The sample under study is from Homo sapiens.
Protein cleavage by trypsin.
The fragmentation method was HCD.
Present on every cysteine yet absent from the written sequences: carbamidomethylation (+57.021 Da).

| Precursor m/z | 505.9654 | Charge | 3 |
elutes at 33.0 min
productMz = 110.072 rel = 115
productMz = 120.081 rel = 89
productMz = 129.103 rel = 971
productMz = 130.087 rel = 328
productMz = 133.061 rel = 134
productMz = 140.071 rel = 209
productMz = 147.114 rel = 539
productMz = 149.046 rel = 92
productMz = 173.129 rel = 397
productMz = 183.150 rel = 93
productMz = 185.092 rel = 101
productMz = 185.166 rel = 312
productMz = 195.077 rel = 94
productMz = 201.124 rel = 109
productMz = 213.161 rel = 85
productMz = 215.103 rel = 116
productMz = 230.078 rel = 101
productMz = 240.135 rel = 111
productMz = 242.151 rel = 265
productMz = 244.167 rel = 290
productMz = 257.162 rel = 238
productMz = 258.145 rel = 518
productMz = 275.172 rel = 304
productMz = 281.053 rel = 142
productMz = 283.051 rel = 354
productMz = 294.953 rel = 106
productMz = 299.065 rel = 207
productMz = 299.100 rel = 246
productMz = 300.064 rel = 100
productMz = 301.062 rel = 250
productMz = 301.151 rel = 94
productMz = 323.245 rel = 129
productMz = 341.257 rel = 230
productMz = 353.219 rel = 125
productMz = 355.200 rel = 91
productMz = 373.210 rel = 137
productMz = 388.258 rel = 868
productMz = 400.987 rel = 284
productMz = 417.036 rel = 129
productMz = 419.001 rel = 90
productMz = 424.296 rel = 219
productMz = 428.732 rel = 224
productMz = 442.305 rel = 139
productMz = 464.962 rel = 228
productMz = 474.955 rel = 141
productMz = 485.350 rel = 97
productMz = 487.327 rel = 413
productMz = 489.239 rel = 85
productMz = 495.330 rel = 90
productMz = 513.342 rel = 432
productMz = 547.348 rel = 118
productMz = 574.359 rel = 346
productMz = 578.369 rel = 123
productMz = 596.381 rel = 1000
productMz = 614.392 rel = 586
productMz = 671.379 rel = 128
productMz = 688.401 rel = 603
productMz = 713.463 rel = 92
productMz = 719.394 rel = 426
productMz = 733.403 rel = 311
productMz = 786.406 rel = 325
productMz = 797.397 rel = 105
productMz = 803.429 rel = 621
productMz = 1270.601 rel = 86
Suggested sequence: KIVTATVN[+0.9840]NSVLQK, 98%
Modified residues: deamidation on N8 | Molecular formula: C66H118N18O22 | Monoisotopic mass: 1514.8668 Da | Precursor error: +5.0 ppm | Explained intensity: 69% | Source protein: Angiopoietin-2 (ANGPT2, O15123) | Protein positions: 233-246 | Order not shown by the fragments: K1-V3
Interpreted peaks:
129.103  y1-H2O
130.087  y1-NH3
147.114  y1
173.129  VT-CO internal
185.166  IV-CO internal
201.124  VT internal
213.161  IV internal
215.103  VN[+0.9840] internal
230.078  N[+0.9840]N internal
242.151  LQ internal
244.167  y4++
257.162  y2-H2O
258.145  y2-NH3
275.172  y2
301.151  NSV internal
323.245  b3-H2O
341.257  b3
373.210  VTAT internal
388.258  y3
424.296  b4-H2O
442.305  b4
485.350  a5
487.327  y4
495.330  b5-H2O
513.342  b5
574.359  y5
596.381  b6-H2O
614.392  b6
671.379  y6-NH3
688.401  y6
713.463  b7
786.406  y7-NH3
803.429  y7